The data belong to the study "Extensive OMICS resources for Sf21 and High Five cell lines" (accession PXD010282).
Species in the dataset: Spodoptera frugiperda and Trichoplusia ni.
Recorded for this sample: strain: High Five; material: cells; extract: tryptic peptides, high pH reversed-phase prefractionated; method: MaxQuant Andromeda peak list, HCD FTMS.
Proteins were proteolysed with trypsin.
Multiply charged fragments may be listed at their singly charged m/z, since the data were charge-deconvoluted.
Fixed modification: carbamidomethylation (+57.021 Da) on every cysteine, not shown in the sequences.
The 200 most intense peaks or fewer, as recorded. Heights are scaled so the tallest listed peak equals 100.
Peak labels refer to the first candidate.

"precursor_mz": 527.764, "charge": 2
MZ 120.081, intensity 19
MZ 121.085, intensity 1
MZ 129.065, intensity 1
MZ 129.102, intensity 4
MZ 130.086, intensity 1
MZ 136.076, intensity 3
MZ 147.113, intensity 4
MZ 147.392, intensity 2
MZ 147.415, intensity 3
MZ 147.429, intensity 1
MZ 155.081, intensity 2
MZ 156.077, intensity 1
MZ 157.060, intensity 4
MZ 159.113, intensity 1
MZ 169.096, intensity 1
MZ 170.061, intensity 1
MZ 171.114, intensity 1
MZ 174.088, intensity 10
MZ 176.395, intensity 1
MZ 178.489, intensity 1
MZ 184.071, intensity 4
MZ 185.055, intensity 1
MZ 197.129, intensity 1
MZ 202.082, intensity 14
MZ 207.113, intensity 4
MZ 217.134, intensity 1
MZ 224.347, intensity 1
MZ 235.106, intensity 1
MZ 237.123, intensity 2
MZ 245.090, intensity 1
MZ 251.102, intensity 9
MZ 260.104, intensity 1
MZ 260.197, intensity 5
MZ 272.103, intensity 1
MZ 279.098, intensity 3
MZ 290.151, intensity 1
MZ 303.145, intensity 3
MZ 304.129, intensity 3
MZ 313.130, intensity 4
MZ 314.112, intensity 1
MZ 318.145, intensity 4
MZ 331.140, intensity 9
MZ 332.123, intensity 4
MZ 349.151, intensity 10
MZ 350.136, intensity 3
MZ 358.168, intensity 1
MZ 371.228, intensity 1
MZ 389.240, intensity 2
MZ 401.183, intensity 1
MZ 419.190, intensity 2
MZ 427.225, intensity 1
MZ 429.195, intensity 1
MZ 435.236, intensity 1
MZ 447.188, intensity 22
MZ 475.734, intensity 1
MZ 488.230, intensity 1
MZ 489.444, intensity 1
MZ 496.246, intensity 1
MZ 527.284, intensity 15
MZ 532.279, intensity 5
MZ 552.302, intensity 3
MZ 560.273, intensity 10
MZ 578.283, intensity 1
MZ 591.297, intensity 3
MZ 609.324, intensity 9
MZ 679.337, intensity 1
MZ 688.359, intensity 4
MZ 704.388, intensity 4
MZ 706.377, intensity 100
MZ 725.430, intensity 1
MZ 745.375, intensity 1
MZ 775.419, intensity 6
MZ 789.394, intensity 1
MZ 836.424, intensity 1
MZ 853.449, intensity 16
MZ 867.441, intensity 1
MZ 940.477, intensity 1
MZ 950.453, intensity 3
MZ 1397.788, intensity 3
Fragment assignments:
m/z 120.081: Imm-F
m/z 121.085: Imm-F iso1
m/z 129.102: y1-H2O
m/z 130.086: y1-NH3
m/z 136.076: Imm-Y
m/z 147.113: y1
m/z 155.081: int(PG)
m/z 174.088: a2
m/z 184.071: b2-H2O
m/z 185.055: b2-NH3
m/z 202.082: b2
m/z 207.113: int(SF-CO)
m/z 235.106: int(SF)
m/z 260.197: y2
m/z 318.145: int(PGY)
m/z 331.140: b3-H2O
m/z 332.123: b3-NH3
m/z 349.151: b3
m/z 350.136: int(GYE)
m/z 371.228: y3-H2O
m/z 389.240: y3
m/z 427.225: y7++
m/z 447.188: int(PGYE)
m/z 552.302: y4
m/z 560.273: int(PGYEI)
m/z 609.324: y5
m/z 706.377: y6
m/z 836.424: y7-NH3
m/z 853.449: y7
m/z 940.477: y8
Candidate peptides:
  NSFPGYEIK (prob. 99%)
Modified residues: none | Theoretical neutral mass: 1053.5131 Da | Explained intensity: 72% | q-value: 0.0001 | Measured neutral mass: 1053.513 Da | Order not fixed by the main ion series: none